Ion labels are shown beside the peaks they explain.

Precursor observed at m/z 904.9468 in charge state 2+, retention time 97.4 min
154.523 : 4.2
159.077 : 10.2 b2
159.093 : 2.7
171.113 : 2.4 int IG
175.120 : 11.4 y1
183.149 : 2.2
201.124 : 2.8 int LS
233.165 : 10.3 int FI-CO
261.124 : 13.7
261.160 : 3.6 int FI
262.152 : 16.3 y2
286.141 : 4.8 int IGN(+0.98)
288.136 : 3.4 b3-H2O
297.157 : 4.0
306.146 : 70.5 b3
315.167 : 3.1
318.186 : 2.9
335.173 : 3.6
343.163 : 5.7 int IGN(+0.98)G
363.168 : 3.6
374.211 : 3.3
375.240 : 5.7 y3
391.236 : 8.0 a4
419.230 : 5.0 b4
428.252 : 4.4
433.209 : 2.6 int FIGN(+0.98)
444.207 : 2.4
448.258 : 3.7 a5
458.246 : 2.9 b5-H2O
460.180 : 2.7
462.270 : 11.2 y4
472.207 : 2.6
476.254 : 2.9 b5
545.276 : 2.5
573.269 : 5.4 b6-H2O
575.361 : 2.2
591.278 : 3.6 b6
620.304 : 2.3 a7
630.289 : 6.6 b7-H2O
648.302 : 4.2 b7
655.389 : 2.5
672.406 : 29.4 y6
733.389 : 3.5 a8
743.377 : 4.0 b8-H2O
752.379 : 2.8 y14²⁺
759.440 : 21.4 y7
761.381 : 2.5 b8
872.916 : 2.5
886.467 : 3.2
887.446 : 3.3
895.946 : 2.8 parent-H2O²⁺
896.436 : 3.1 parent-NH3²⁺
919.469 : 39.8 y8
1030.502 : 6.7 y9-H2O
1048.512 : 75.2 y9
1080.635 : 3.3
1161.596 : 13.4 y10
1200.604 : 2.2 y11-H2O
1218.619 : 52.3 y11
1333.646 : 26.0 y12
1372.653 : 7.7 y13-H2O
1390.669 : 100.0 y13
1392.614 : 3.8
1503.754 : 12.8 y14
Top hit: TGFIGN(+0.98)GIEC(+57.02)SPLSISR
ID confidence: 0.99
Close rivals: none in contention
Modified residues: deamidation on N6 and carbamidomethylation on C10 | Calculated mass: 1807.8774 Da | Mass error: +0.9 ppm | Intensity explained: 89% | Taxon: Bombyx mori | Precursor neutral mass: 1807.879 Da

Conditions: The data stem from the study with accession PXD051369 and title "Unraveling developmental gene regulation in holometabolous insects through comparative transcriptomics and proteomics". Source species: Bombyx mori. Digestion enzyme: trypsin. The instrument in this experiment was Orbitrap Exploris 480; ions were fragmented by HCD.